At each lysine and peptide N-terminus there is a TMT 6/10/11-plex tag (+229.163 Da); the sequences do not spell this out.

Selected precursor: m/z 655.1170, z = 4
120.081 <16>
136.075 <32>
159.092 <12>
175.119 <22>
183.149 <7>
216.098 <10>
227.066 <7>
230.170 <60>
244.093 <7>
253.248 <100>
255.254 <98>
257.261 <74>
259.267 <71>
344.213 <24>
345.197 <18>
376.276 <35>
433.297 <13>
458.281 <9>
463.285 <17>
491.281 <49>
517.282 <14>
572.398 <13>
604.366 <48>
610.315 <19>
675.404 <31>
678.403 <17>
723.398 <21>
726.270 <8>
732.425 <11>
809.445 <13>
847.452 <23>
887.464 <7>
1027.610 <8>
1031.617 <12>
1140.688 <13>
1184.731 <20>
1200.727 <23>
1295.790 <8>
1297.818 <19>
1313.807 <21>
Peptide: none found

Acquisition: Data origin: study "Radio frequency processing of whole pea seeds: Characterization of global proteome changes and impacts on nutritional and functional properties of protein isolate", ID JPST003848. The sample material stems from Lathyrus oleraceus subsp. oleraceus. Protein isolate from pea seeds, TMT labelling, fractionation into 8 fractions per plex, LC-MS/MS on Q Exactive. The sample: material: seed protein isolate. Cleaved with trypsin. Acquired on Q Exactive.